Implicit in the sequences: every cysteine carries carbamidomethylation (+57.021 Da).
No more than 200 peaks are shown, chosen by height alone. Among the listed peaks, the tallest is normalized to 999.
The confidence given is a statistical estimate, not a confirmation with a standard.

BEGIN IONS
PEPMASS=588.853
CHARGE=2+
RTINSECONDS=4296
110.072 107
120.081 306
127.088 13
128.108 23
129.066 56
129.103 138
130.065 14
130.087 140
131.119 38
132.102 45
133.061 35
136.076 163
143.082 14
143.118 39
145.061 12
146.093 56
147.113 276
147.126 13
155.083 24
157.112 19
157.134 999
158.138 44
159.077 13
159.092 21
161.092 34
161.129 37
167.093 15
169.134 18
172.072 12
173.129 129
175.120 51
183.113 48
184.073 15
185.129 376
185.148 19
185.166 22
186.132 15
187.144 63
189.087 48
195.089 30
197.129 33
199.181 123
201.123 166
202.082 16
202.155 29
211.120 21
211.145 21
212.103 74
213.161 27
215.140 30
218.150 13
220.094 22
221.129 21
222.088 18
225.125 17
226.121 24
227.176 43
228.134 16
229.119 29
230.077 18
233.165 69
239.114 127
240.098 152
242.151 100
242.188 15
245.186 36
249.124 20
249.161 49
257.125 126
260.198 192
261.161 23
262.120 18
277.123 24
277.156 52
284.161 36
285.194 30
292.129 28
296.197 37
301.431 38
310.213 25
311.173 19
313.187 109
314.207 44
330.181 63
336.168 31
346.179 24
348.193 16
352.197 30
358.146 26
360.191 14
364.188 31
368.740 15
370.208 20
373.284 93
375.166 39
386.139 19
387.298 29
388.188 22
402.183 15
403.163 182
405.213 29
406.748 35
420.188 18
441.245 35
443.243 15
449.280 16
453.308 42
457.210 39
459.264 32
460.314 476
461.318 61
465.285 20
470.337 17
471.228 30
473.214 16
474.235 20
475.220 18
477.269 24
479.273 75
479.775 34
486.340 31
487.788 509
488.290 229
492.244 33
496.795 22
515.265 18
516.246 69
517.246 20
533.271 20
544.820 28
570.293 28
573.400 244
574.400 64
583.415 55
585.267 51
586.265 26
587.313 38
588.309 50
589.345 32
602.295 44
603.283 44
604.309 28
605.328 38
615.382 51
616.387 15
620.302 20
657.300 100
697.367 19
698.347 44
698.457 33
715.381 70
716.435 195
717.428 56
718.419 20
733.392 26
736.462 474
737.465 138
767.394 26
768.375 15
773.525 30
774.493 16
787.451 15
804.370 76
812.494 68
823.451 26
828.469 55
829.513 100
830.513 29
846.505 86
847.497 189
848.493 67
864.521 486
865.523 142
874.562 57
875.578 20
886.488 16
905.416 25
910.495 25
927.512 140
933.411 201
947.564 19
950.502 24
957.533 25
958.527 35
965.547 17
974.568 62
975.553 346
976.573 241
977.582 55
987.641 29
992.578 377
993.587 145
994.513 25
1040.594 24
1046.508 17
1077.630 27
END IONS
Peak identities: 147.113 y1+ +K; 260.198 y2+ +L; 373.284 y3+ +L; 460.314 y4+ +S; 573.400 y5+ +L; 736.462 y6+ +Y; 864.521 y7+ +Q; 992.578 y8+ +Q; 496.795 y8++; 185.129 b2+ +AL; 313.187 b3+ +Q; 441.245 b4+ +Q; 604.309 b5+ +Y; 129.103 y1-H2O+; 130.087 y1-NH3+; 242.188 y2-H2O+; 846.505 y7-H2O+; 847.497 y7-NH3+; 974.568 y8-H2O+; 975.553 y8-NH3+; 487.788 y8-H2O++; 544.820 y9-NH3++; 157.134 a2+; 285.194 a3+; 173.129 LS-CO internal; 183.113 LS-H2O internal; 199.181 LL-CO internal; 201.123 LS internal; 227.176 LL internal; 242.151 LQ internal; 249.161 YL-CO internal; 257.125 QQ internal; 277.156 YL internal; 292.129 QY internal; 296.197 LSL-H2O internal; 314.207 LSL internal; 346.179 YLS-H2O internal; 364.188 YLS internal; 370.208 LQQ internal; 405.213 QYL internal; 420.188 QQY internal; 477.269 YLSL internal; 492.244 QYLS internal; 533.271 LQQY internal; 136.076 imm Y; 158.138 a2+ iso1; 186.132 b2+ iso1; 461.318 y4+ iso1; 488.290 y8-H2O++ iso1; 574.400 y5+ iso1; 737.465 y6+ iso1; 848.493 y7-NH3+ iso1; 865.523 y7+ iso1; 993.587 y8+ iso1
Best hit: ALQQYLSLLK
Match confidence: confident, 99%
PTMs: none; Monoisotopic mass: 1175.6914 Da; Species: Danio rerio; Stretches of unproven order: A1-L2

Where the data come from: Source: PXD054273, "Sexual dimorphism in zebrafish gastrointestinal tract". The sample was taken from Danio rerio. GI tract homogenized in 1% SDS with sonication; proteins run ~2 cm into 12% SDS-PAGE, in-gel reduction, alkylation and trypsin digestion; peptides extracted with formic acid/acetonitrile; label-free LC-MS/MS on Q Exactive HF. Proteolysis: trypsin. The instrument in this experiment was Q Exactive HF; ions were fragmented by HCD.